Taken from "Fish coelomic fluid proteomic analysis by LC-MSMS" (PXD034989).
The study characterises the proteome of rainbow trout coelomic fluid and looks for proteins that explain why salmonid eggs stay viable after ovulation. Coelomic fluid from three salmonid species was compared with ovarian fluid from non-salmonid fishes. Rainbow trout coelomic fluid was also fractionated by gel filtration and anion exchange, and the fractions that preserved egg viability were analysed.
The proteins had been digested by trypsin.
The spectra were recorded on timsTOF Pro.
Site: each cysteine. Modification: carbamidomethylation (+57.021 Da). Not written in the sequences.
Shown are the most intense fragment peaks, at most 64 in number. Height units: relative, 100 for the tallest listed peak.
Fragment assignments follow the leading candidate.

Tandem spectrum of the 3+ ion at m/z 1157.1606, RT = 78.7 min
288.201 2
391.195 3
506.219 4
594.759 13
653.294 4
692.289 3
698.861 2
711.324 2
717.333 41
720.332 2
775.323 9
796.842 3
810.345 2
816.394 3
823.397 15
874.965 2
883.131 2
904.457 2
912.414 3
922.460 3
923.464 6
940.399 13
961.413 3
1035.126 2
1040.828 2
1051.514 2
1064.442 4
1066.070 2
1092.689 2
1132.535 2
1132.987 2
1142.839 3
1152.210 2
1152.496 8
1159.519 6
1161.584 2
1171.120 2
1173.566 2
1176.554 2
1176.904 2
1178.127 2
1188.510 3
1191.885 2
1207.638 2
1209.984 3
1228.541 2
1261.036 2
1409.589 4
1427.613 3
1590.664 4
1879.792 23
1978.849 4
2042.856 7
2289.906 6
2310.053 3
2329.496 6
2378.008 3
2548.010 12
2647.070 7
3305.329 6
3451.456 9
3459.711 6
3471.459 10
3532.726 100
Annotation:
717.33,y6+
1879.79,y17+
823.40,b7+
594.76,y10++
940.40,y17++
2548.01,y22+
2647.07,y23+
2042.86,y18+
2289.91,y20+
653.29,b5+
1409.59,b12-H2O+
506.22,b4+
1590.66,b13+
1978.85,b17+
1209.98,y21++
922.46,b8+
816.39,y7+
391.20,b3+
1188.51,y10+
1427.61,b12+
810.35,y15++
1051.51,b9+
288.20,y2+
904.46,b8-H2O+
Proposed peptides:
1. YVQDFGIVEESCYPYAGTDSPCDVPDGCLR (99%)
Formula: C149H217N37O53S3
Calculated monoisotopic mass: 3468.4585 Da
Precursor error: +0.4 ppm
Matched intensity: 44%
Bond coverage: 15 of 29
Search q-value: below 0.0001
Residues whose order the peaks leave open: Y1-Q3, G6-I7, S11-C12, P14-Y15, A16-G17, T18-S20, P21-D23, P25-C28, L29-R30